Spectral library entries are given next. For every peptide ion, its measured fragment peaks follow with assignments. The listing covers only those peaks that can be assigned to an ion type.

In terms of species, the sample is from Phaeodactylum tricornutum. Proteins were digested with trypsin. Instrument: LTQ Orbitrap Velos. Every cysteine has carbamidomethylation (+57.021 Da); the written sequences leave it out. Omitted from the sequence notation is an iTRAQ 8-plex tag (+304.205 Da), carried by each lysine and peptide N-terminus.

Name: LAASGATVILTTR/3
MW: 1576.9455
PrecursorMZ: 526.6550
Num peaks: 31
173.129 14 int(TV-CO)
175.119 30 y1
201.124 9 int(TV)
259.139 7 y2-NH3
276.167 7 y2
305.209 16 cleaved tag
360.188 7 y3-NH3
377.215 33 y3
418.294 49 b1
472.291 5 y4-H2O
489.331 58 b2
490.296 69 y4
560.367 36 b3
585.372 5 y5-H2O
603.382 100 y5
629.396 4 b4-H2O
647.398 12 b4
686.409 8 b5-H2O
702.451 37 y6
704.421 39 b5
775.459 28 b6
803.499 33 y7
858.495 35 b7-H2O
874.532 6 y8
876.506 23 b7
913.542 6 y9-H2O
931.557 11 y9
957.567 7 b8-H2O
975.575 7 b8
1000.582 6 y10-H2O
1018.593 8 y10
Conf.: 99%

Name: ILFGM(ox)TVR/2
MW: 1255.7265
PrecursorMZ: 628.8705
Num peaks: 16
112.087 10 imm(R-NH3)
175.119 83 y1
257.160 14 y2-NH3
274.187 37 y2
358.207 21 y3-NH3
375.234 21 y3
390.298 16 a1
418.293 83 b1
515.292 28 y5-CH4SO
531.377 33 b2
596.869 43 prec-CH4SO(2+)
650.448 9 a3
662.362 52 y6-CH4SO
735.461 11 b4
775.445 100 y7-CH4SO
839.449 8 y7
Conf.: 99%

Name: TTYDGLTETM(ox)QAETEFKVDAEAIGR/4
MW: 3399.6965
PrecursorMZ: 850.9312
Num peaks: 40
102.055 10 imm(E)
136.076 12 imm(Y)
213.087 9 int(TE-H2O)
231.096 11 int(TE)
232.140 13 y2
249.089 9 int(TM(ox))
276.099 12 int(M(ox)Q)
305.209 16 cleaved tag
377.151 10 int(TM(ox)Q)
406.259 12 b1
416.261 14 y4
507.305 17 b2
616.338 27 y6
631.867 14 y9(2+)
705.404 30 y10(2+)
731.370 27 y7
769.925 19 y11(2+)
785.395 35 b4
820.452 45 y12(2+)
830.429 36 y8
842.416 85 b5
846.429 21 prec-H2O(4+)
846.670 21 prec-NH3(4+)
875.974 12 y13-H2O(2+)
884.972 78 y13(2+)
920.490 100 y14(2+)
955.502 82 b6
976.005 27 y15-NH3(2+)
984.520 78 y15(2+)
1038.529 21 b7-H2O
1056.544 43 b7
1058.040 36 y16(2+)
1058.536 51 y16(2+)+i
1108.561 38 y17(2+)
1109.062 60 y17(2+)+i
1173.082 22 y18(2+)
1185.590 40 b8
1223.594 19 y19(2+)
1268.624 12 b9-H2O
1286.638 19 b9
Conf.: 99%

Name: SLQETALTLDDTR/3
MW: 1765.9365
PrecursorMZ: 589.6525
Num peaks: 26
101.071 18 imm(Q)
102.055 33 imm(E)
175.119 39 y1
187.143 13 int(LT-CO)
215.139 13 int(LT)
258.108 13 int(QE)
258.157 26 y2-H2O
276.167 100 y2
391.192 19 y3
392.241 47 b1
477.335 15 a2
487.318 20 b2-H2O
505.325 71 b2
506.221 34 y4
619.301 44 y5
633.383 70 b3
720.351 100 y6
762.422 45 b4
815.421 22 y7-H2O
833.435 80 y7
845.461 28 b5-H2O
863.470 21 b5
904.475 34 y8
934.516 27 b6
1005.534 20 y9
1134.562 16 y10
Conf.: 99%